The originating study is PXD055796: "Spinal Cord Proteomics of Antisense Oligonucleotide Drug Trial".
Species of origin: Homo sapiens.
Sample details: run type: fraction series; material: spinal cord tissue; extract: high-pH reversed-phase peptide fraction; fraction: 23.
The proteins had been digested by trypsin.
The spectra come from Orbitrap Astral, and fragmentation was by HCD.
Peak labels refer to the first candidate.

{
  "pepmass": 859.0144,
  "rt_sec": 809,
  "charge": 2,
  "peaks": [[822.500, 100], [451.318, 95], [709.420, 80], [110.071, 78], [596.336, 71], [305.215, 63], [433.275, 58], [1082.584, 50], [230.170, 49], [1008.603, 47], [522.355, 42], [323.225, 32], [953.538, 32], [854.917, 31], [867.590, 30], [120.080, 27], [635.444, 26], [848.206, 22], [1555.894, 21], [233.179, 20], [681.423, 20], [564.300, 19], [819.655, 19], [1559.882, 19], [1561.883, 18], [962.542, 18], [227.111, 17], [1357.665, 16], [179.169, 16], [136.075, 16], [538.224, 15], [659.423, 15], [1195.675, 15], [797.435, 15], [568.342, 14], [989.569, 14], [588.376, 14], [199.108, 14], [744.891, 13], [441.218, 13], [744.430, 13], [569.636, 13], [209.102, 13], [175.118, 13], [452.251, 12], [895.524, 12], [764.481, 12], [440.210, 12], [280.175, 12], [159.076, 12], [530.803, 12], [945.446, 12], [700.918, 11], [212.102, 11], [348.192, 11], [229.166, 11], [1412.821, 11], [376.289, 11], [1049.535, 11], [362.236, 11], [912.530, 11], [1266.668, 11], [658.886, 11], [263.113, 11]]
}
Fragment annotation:
* 451.318 = y1 +K(+304.21)
* 522.355 = y2 +A
* 635.444 = y3 +L
* 764.481 = y4 +E
* 895.524 = y5 +M
* 1008.603 = y6 +L
* 362.236 = b1 +(+304.21)-G
* 433.275 = b2 +A
* 596.336 = b3 +Y
* 709.420 = b4 +L
* 822.500 = b5 +L
* 953.538 = b6 +M
* 1082.584 = b7 +E
* 1195.675 = b8 +L
* 568.342 = a3
* 681.423 = a4
* 348.192 = internal AYL
* 136.075 = imm. Y
* 305.215 = whole tag
First choice: (+304.21)-GAYLLMELAK(+304.21) [0.99]
Modified residues: a TMTpro tag on the N-terminus and a TMTpro tag on K10; Molecular formula: C67[13C]14H135N13[15N]4O20S; Monoisotopic mass: 1716.0141 Da; Precursor mass error: +0.1 ppm; Matched intensity: 49%; Backbone bonds with an ion: 9 of 9; Source protein: Monoglyceride lipase (MGLL, Q99685); Measured neutral mass: 1716.014 Da; Order not shown by the fragments: none